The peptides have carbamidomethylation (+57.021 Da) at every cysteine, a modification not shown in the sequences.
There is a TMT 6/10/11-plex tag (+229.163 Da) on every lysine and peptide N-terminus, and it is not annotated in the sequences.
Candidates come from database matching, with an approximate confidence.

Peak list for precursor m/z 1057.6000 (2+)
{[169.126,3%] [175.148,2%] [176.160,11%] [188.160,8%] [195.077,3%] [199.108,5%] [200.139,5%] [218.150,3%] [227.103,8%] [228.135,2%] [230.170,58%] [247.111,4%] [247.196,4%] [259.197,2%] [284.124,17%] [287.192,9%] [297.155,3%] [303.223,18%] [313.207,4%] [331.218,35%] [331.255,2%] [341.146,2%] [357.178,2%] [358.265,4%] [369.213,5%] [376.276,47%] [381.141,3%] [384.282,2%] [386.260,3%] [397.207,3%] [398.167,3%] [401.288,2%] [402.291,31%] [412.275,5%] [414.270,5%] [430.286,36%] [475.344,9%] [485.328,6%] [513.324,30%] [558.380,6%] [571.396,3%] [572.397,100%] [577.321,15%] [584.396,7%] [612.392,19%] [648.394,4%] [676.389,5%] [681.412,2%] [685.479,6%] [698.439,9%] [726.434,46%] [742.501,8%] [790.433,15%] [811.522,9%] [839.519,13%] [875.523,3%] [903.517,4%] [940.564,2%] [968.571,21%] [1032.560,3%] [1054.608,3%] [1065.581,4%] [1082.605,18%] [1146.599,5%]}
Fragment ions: y1 at 376.276, y2 at 475.344, y3 at 572.397, y4 at 685.479, y5 at 742.501, b1 at 331.218, b2 at 430.286, b3 at 577.321, b4 at 676.389, b5 at 790.433, b6 at 903.517, b7 at 1032.560, b8 at 1146.599, y1-H2O at 358.265, b2-H2O at 412.275, b3-CH4SO at 513.324, b4-CH4SO at 612.392, b5-CH4SO at 726.434, b6-CH4SO at 839.519, b8-CH4SO at 1082.605, a1 at 303.223, a2 at 402.291, a4 at 648.394, a6 at 875.523, internal PE-CO at 199.108, internal NI-CO at 200.139, internal PE at 227.103, internal NI at 228.135, internal VM(ox) at 247.111, internal PEG at 284.124, internal ENP at 341.146, internal NIE at 357.178, internal PEGI at 397.207, internal NPEG at 398.167, whole tag at 230.170
Best match: TVM(ox)VNIENPEGIPVK, 0.99
Chemical formula: C88[13C]8H162N20[15N]2O28S
Calculated mass: 2113.1859 Da
Mass error: -0.2 ppm
Explained intensity: 80%
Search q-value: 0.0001
Protein: Complement C3 (C3, P01024)
Residues: 162-176
Neutral mass: 2113.185 Da
Residues whose order the peaks leave open: P9-E10

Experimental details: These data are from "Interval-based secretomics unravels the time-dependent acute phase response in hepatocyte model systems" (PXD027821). The sample was taken from Homo sapiens. Secretomes dried, processed by SP3, digested with trypsin/LysC, TMT-labelled, pooled, high-pH reversed-phase fractionated into 8 fractions; nanoLC C18 50 cm, DDA on Q Exactive Plus or Orbitrap Fusion Lumos. Sample details: material: secretome (cell culture supernatant). Protease used: trypsin.